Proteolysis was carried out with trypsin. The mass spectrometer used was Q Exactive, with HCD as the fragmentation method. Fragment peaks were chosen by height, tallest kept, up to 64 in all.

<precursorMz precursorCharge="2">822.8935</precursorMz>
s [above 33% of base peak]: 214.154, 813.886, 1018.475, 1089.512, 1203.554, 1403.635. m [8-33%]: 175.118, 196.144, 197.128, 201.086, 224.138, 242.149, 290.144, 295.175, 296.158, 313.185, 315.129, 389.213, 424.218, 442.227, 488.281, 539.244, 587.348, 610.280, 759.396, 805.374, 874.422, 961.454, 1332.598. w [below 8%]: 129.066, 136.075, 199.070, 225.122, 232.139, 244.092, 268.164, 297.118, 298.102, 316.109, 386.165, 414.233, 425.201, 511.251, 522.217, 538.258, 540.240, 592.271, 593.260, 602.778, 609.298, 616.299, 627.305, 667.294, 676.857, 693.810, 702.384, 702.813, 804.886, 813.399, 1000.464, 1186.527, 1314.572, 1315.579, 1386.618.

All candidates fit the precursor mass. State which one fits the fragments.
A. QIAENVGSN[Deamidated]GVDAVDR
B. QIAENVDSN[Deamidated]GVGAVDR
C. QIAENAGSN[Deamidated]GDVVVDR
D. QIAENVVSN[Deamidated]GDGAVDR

QIAENAGSN[Deamidated]GDVVVDR, labeled C. Ion matches (b and y): 10 for A, 10 for B, 17 for C and 10 for D.

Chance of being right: 0.99
Assignments: 175.12: y1+, 290.14: y2+, 389.21: y3+, 488.28: y4+, 587.35: y5+, 759.40: y7+, 874.42: y8+, 961.45: y9+, 1018.48: y10+, 1089.51: y11+, 1203.55: y12+, 1332.60: y13+, 1403.64: y14+, 242.15: b2+, 313.19: b3+, 442.23: b4+, 627.31: b6+, 1000.46: y10-H2O+, 1186.53: y12-NH3+, 1315.58: y13-NH3+, 1386.62: y14-NH3+, 693.81: y14-NH3++, 224.14: b2-H2O+, 225.12: b2-NH3+, 295.18: b3-H2O+, 296.16: b3-NH3+, 424.22: b4-H2O+, 425.20: b4-NH3+, 538.26: b5-H2O+, 539.24: b5-NH3+, 609.30: b6-H2O+, 610.28: b6-NH3+, 214.15: a2+, 414.23: a4+, 813.89: precursor-H2O++, 129.07: internal-AG, 201.09: internal-AE, 244.09: internal-EN, 297.12: internal-AEN-H2O, 315.13: internal-AEN, 386.17: internal-AENA